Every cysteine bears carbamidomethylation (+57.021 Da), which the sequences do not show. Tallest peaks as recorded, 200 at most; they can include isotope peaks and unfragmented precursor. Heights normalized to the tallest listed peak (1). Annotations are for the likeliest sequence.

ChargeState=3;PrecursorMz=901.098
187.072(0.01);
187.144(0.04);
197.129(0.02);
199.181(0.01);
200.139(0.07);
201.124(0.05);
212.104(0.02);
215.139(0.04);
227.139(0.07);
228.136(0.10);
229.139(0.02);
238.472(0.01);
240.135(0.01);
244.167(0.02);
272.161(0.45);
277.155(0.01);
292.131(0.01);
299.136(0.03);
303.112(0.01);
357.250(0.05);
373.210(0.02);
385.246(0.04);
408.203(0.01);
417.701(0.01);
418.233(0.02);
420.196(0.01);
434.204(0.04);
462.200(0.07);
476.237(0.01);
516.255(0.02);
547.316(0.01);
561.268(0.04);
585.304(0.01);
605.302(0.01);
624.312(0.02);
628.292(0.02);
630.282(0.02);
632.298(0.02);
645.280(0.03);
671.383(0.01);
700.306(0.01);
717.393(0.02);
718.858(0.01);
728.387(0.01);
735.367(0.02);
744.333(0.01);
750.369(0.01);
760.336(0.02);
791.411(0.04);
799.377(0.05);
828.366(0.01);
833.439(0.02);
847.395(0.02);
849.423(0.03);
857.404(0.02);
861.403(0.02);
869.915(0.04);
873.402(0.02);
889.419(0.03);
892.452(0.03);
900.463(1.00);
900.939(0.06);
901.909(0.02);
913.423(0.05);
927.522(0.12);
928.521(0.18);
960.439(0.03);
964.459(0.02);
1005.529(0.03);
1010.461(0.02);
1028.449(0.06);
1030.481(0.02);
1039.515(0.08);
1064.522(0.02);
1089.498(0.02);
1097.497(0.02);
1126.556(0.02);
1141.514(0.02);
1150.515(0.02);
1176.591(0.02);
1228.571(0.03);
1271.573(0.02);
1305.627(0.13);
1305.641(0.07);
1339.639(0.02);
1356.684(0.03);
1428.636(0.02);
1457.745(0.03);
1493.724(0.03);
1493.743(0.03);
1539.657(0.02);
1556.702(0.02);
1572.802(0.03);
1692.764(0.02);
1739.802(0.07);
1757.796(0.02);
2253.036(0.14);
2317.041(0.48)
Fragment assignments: 200.139 [y2-H2O]; 201.124 [y2-NH3]; 244.167 [a3]; 272.161 [b3]; 299.136 [int(PSN)]; 357.250 [a4]; 385.246 [b4]; 418.233 [y4]; 462.200 [int(PSNY)]; 561.268 [int(PSNYV)]; 799.377 [y7]; 849.423 [y8-CH4SO]; 913.423 [y8]; 1028.449 [y9]; 1150.515 [y21-NH3^2]; 1228.571 [y11]; 1428.636 [y13]; 1556.702 [y14]; 2253.036 [y21-CH4SO]; 2317.041 [y21]
Call: TGLIPSNYVAEQAESIDNPM[Oxidation]HEAAK
Posterior probability: 0.90
Modifications: oxidation on M20; Elemental formula: C115H181N31O42S; Matched intensity: 35%; Bonds covered: 9 of 24; Source protein: Osteoclast-stimulating factor 1 (ostf1, Q6TGW5); Neutral mass: 2700.272 Da

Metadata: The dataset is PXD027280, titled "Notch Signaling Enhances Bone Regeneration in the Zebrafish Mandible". The sample comes from Danio rerio. The sample: material: regenerating mandible tissue. Proteolytic enzyme: trypsin. The mass spectrometer was Q Exactive HF. The software merged each recognised isotope cluster into one peak at charge 1.